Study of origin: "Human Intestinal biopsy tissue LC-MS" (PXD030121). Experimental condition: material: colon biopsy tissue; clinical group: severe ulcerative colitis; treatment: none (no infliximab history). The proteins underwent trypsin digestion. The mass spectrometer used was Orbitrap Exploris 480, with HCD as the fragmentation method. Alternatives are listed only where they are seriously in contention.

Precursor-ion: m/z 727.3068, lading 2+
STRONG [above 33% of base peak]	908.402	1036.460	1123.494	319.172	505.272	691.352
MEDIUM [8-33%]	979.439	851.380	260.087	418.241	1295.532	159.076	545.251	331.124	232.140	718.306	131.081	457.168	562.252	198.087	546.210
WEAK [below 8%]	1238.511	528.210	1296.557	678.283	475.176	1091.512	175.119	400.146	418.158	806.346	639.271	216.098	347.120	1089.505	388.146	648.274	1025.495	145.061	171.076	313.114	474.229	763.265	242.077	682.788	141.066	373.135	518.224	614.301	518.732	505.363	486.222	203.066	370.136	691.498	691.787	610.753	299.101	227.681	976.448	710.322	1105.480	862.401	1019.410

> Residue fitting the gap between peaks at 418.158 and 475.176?
The peaks are 57.018 apart, matching glycine (G) with residue mass 57.021.

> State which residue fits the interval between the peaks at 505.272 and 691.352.
The gap is 186.080, which matches tryptophan (W), residue mass 186.079.

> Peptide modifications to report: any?
Yes. Modification(s): carbamidomethylation on C9.

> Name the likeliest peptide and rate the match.
ASGDSGAGC(cam)WSVSGR
Estimated confidence: 0.99
Runners-up: none close

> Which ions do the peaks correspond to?
908.40 (y8), 1036.46 (y10), 1123.49 (y11), 319.17 (y3), 505.27 (y5), 691.35 (y6), 979.44 (y9), 851.38 (y7), 260.09 (int. SGD), 418.24 (y4), 1295.53 (y13), 159.08 (b2), 331.12 (b4), 232.14 (y2), 718.31 (prec-18^2+), 131.08 (a2), 457.17 (b6-18), 562.25 (y11^2+), 198.09 (b3-18), 546.21 (b7), 1238.51 (y12), 475.18 (b6), 175.12 (y1), 400.15 (b5-18), 418.16 (b5), 639.27 (y13-18^2+), 216.10 (b3), 347.12 (int. SGDS), 648.27 (y13^2+), 145.06 (int. SG), 313.11 (b4-18), 763.27 (b9), 242.08 (int. SGD-18), 682.79 (y14-18^2+), 141.07 (b2-18), 518.73 (y10^2+), 203.07 (int. DS), 691.79 (y14^2+), 610.75 (y12-18^2+), 1105.48 (y11-18)

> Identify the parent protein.
Tripeptidyl-peptidase 1 (TPP1, O14773), residues 357 to 371.